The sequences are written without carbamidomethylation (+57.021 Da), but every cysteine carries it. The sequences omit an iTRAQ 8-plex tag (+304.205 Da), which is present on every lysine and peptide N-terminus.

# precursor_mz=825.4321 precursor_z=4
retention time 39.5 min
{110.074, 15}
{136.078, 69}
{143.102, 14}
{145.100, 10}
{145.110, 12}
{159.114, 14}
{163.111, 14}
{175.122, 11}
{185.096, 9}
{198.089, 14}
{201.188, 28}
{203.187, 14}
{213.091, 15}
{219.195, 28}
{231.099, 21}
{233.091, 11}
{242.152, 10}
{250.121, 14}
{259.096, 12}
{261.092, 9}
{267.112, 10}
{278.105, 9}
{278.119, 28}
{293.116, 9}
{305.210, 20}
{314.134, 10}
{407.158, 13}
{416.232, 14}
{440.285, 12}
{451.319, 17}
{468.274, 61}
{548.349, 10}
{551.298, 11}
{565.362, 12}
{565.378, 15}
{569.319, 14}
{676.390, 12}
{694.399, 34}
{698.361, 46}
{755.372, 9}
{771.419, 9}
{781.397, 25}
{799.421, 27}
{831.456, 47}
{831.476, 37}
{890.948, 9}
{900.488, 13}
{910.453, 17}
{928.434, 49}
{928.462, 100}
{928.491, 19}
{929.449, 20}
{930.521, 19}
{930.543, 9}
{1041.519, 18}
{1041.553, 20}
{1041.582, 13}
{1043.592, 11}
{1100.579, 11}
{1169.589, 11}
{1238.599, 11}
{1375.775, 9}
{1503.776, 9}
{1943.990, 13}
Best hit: YTETEIQSVYNYETTELVHENK
ID confidence: 99%
Alternatives: none
Mods: only the fixed ones; Elemental formula: C132[13C]14H224N34[15N]2O50; Share of listed intensity explained: 51%; Protein match: inositol-3-phosphate synthase (Ahy_A03g011898, A0A444ZX63); Residues: 15-36; Precursor neutral mass: 3297.699 Da; Order taken from the database: S8-Y10, N11-Y12, E13-E16
Annotation:
110.074 → immonium H
136.078 → immonium Y
305.210 → tag ion
416.232 → y4²⁺
440.285 → a1
451.319 → y1
468.274 → b1
565.362 → y2
569.319 → b2
676.390 → y3-H2O
694.399 → y3
698.361 → b3
781.397 → b4-H2O
799.421 → b4
831.456 → y4
890.948 → y12²⁺
910.453 → b5-H2O
928.462 → b5
930.521 → y5
1041.553 → b6
1043.592 → y6
1169.589 → b7
1238.599 → b8-H2O
1503.776 → y10

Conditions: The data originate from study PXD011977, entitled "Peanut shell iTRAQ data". Organism(s): Arachis hypogaea. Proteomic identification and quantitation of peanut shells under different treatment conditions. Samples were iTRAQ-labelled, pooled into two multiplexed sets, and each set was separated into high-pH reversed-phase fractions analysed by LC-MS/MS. Recorded for this sample: run type: fraction series; material: shell; extract: high-pH reversed-phase peptide fraction; itraq channels: mixed treatment conditions. The digesting enzyme was trypsin. Note that the instrument was TripleTOF 5600.